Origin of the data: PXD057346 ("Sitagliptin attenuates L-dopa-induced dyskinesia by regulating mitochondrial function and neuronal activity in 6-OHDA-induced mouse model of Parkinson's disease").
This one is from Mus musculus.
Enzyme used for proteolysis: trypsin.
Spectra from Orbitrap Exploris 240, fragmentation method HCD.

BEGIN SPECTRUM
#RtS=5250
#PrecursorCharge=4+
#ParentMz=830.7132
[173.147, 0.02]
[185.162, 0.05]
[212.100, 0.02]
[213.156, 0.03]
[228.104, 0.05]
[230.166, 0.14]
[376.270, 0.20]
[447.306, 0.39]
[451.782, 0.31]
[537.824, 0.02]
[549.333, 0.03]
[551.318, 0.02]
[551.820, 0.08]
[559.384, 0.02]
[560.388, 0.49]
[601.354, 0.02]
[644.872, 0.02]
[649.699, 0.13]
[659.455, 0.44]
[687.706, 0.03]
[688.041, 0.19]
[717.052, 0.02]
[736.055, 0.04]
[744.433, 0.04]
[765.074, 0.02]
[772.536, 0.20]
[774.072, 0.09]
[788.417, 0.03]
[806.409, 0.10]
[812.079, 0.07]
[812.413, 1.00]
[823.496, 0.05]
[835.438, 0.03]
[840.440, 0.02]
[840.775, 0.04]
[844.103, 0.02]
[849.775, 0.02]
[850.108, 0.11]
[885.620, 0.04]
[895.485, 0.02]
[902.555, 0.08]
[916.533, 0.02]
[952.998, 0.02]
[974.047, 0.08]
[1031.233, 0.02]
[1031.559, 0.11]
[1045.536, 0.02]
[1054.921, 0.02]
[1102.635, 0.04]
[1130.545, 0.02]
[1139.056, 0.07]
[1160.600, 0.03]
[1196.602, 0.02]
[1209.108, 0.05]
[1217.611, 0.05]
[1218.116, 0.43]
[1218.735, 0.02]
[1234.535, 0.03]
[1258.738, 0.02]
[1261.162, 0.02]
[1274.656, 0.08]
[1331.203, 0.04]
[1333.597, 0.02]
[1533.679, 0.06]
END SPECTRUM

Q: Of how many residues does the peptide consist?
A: It contains 22 residues.

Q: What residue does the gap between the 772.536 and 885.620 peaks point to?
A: Difference 113.084, in line with leucine or isoleucine (L/I) (residue mass 113.084).

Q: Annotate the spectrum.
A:
* 376.270 = y1
* 447.306 = y2
* 560.388 = y3
* 659.455 = y4
* 772.536 = y5
* 885.620 = y6
* 1258.738 = y10
* 902.555 = b4
* 451.782 = b4^2
* 1102.635 = b6
* 551.820 = b6^2
* 601.354 = b7^2
* 644.872 = b8^2
* 823.496 = b9^2
* 549.333 = b9^3
* 916.533 = b10^2
* 974.047 = b11^2
* 649.699 = b11^3
* 1031.559 = b12^2
* 688.041 = b12^3
* 717.052 = b13^3
* 736.055 = b14^3
* 1160.600 = b15^2
* 774.072 = b15^3
* 1218.116 = b16^2
* 812.413 = b16^3
* 1274.656 = b17^2
* 850.108 = b17^3
* 1331.203 = b18^2
* 1209.108 = b16-H2O^2
* 185.162 = IV-CO internal
* 213.156 = IV internal
* 230.166 = whole tag

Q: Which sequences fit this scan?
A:
1) [TMT6plex]-SK[TMT6plex]LDAEVSK[TMT6plex]WDDSGNDIIVLAK[TMT6plex] (firm)

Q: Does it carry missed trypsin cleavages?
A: 2, C-terminal to K2 and K9.

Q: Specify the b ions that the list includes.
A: b4, b6, b7, b8, b9, b10, b11, b12, b13, b14, b15, b16, b17 and b18.

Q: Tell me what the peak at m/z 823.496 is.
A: For m/z 823.496, the assignment is b9^2: the first 9 residues (SKLDAEVSK), charge 2+.

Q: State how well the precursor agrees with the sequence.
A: A theoretical m/z of 830.7284 puts the error at -18.3 ppm.